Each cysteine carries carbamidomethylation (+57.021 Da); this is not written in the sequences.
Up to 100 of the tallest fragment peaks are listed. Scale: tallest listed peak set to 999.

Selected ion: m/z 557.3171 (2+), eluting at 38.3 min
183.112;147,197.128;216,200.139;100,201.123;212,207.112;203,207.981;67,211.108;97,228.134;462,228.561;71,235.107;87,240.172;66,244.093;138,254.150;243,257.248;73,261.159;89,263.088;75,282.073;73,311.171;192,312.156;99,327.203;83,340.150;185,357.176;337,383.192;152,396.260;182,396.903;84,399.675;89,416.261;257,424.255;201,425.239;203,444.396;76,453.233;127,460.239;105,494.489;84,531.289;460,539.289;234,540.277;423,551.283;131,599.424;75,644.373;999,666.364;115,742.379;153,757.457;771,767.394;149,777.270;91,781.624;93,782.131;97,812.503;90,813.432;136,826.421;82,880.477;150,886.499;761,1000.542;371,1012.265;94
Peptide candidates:
#1 LNELLDQIR [high, 99%]
Mods: none
Bonds covered: 6 of 8
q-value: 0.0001
Source protein: Putative transcriptional repressor protein (CTHT_0070220, G0SHJ3)
Position in protein: 24-32
Order not shown by the fragments: Q7-R9
Matched peaks: y3 at 416.261 | y4 at 531.289 | y5 at 644.373 | y6 at 757.457 | y7 at 886.499 | y8 at 1000.542 | b2 at 228.134 | b3 at 357.176 | b2-NH3 at 211.108 | b3-NH3 at 340.150 | b4-NH3 at 453.233 | a2 at 200.139 | int. NE at 244.093

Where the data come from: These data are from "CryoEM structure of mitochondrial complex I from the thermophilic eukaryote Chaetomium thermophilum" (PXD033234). Sample: Thermochaetoides thermophila. Recorded for this sample: material: purified mitochondrial complex I. The peptides come from proteins digested with trypsin. Fragmentation by HCD; spectra measured on Orbitrap Fusion Lumos.